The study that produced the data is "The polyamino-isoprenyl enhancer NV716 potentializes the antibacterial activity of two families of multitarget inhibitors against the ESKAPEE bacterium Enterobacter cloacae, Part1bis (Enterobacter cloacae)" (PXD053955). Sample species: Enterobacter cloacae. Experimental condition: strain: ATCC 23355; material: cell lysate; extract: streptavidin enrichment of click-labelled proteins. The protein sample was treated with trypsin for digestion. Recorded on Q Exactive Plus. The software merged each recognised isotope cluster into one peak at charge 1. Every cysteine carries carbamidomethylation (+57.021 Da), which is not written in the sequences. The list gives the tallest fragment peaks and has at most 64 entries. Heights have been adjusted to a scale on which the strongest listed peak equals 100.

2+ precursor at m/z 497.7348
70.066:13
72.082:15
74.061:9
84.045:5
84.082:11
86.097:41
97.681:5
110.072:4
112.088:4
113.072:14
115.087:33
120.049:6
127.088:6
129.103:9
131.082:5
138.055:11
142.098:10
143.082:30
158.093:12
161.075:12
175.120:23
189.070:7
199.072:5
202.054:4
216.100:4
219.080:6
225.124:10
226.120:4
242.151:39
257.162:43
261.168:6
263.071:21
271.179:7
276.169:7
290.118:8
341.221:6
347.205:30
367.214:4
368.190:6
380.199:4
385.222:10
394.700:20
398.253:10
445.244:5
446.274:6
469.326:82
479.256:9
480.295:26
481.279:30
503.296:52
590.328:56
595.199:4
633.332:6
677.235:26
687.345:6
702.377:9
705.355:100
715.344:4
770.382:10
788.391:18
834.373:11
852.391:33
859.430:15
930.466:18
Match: AAM(ox)DSGVATR
P(correct): 99%
Modifications: oxidation on M3
Elemental formula: C38H67N13O16S
Calculated monoisotopic mass: 993.4549 Da
Error: +0.1 ppm
Explained intensity: 44%
Bond coverage: 8 of 9
Residues the ladder does not order: none
Marked peaks: imm. V (72.082), imm. T (74.061), imm. R-NH3 (112.088), a2 (115.087), b2 (143.082), y1-NH3 (158.093), y1 (175.120), b3-CH4SO (226.120), y2 (276.169), b3 (290.118), y3 (347.205), y4 (446.274), y5 (503.296), y6 (590.328), y7-H2O (687.345), y7 (705.355), y8-CH4SO (788.391), y8-H2O (834.373), y8 (852.391), y9-CH4SO (859.430)